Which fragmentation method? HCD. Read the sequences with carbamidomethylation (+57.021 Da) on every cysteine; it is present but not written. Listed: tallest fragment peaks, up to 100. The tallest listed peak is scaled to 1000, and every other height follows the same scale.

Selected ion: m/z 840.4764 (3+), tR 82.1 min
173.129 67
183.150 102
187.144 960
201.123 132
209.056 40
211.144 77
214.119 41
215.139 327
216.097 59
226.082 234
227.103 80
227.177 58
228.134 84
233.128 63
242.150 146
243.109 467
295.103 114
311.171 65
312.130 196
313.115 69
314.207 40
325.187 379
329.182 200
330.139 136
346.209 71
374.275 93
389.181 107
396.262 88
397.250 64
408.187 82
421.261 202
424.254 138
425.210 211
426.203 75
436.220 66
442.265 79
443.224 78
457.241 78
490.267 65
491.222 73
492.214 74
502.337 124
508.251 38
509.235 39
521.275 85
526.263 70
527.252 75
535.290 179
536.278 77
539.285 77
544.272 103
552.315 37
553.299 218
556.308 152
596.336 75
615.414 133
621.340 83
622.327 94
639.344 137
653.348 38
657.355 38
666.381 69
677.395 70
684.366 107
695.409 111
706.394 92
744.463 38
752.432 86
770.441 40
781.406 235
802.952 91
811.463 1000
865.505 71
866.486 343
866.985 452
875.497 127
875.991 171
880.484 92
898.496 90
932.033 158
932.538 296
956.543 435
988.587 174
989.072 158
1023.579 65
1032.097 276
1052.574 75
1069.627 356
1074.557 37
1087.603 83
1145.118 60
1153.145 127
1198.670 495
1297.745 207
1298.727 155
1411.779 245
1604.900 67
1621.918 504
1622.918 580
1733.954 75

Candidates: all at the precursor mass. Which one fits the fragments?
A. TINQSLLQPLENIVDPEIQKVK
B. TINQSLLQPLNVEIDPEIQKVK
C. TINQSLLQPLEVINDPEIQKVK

B, namely TINQSLLQPLNVEIDPEIQKVK. Matches (b and y ions) = 22 for A, 24 for B and 22 for C.

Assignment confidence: almost certain, 99%
Ion assignments:
| m/z | ion |
|---|---|
| 811.463 | y14++ |
| 187.144 | a2 |
| 1622.918 | y14 M+1 |
| 1621.918 | y14 |
| 1198.670 | y10 |
| 243.109 | int NQ |
| 866.985 | y15-NH3++ |
| 956.543 | y8 |
| 325.187 | int PLN |
| 1069.627 | y9 |
| 866.486 | y15-H2O++ |
| 215.139 | b2 |
| 932.538 | y16++ M+1 |
| 1032.097 | y18++ |
| 1411.779 | y12 |
| 553.299 | int PLNVE |
| 1297.745 | y11 |
| 421.261 | y7++ |
| 329.182 | b3 |
| 312.130 | int NQS-H2O |
| 875.991 | y15++ M+1 |
| 932.033 | y16++ |
| 242.150 | int LQ |
| 424.254 | int PLNV |
| 639.344 | b6-H2O |
| 330.139 | int NQS |
| 615.414 | y5 |
| 201.123 | int SL |
| 1153.145 | y20++ |
| 875.497 | y15++ |
| 502.337 | y4 |
| 695.409 | int PEIQKV |
| 544.272 | b5 |
| 183.150 | int PL-CO |
| 374.275 | y3 |
| 880.484 | b8-H2O |
| 706.394 | y12++ |
| 802.952 | y14-NH3++ |
| 898.496 | b8 |
| 752.432 | b7-H2O |
| 228.134 | int IN |
| 1087.603 | y19-NH3++ |
| 227.103 | int PE |
| 442.265 | int QSLL |
| 443.224 | int INQS |
| 457.241 | b4 |
| 211.144 | int PL |
| 527.252 | b5-NH3 |
| 526.263 | b5-H2O |
| 666.381 | int PLNVEI |
| 173.129 | int SL-CO |
| 1604.900 | y14-NH3 |
| 311.171 | b3-H2O |
| 1023.579 | y18-NH3++ |
| 216.097 | int QS |
| 227.177 | int LL |
| 214.119 | int NV |
| 314.207 | int SLL |
| 770.441 | b7 |
| 657.355 | b6 |
| 744.463 | y6 |